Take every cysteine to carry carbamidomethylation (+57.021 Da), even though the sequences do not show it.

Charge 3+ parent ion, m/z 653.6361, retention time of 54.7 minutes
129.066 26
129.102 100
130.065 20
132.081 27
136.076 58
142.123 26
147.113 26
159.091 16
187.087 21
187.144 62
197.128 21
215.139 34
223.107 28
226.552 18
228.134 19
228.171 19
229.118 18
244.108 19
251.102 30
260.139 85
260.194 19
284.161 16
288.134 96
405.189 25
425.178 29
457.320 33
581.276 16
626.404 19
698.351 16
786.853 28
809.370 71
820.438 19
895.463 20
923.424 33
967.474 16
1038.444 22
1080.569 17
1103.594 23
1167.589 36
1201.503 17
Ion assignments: y4 = 425.178 | y5 = 581.276 | y7 = 809.370 | y7²⁺ = 405.189 | y9 = 1038.444 | y10 = 1201.503 | y13²⁺ = 786.853 | b2 = 288.134 | a2 = 260.139 | immonium Y = 136.076 | immonium W = 159.091
Best hit: TWVKGWYDNPMRPGHD, 0.99
Modified residues: none
Formula: C89H123N25O24S
Calculated mass: 1957.8894 Da
Mass error: -1.5 ppm
Intensity explained: 37%
Backbone bonds with an ion: 7 of 15
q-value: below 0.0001
Peptide ends: one end was not made by the enzyme
Order not shown by the fragments: T1-W2, K4-W6, D8-N9, P10-M11, P13-D16

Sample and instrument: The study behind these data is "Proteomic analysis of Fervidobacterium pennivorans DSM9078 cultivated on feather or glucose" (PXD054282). Derived from Fervidobacterium pennivorans DSM 9078. Digestion was done with trypsin. The instrument was Orbitrap Exploris 480.